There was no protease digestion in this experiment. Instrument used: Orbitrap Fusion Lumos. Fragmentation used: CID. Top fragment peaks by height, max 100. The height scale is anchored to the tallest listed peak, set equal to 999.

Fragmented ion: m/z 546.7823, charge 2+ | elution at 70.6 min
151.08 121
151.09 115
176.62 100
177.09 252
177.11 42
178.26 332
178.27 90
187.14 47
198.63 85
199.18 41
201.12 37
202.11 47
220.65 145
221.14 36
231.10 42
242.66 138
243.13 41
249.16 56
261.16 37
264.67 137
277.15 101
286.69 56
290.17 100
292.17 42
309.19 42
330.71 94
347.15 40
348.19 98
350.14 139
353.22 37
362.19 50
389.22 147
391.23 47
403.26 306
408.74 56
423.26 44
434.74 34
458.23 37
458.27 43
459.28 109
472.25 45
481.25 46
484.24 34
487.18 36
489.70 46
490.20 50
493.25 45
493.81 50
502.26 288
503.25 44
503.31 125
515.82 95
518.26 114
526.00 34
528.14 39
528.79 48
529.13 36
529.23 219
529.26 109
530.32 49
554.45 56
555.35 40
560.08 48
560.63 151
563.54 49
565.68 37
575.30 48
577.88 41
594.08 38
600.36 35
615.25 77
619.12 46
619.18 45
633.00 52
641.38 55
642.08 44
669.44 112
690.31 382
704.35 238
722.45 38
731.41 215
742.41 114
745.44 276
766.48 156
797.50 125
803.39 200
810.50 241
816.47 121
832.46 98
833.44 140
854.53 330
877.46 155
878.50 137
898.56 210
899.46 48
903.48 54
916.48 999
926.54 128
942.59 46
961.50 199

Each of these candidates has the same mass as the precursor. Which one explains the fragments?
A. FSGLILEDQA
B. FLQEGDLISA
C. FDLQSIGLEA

B

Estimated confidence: 99%
Ion assignments: 177.09 [y2]; 290.17 [y3]; 403.26 [y4]; 575.30 [y6]; 704.35 [y7]; 261.16 [b2]; 389.22 [b3]; 518.26 [b4]; 690.31 [b6]; 803.39 [b7]; 916.48 [b8]; 899.46 [b8-NH3]
Apparently also in the isolation window: TLQDIVYKL (2+), giving 423.26 [y3]; 458.23 [b4]; 833.44 [b7]; 878.50 [y7]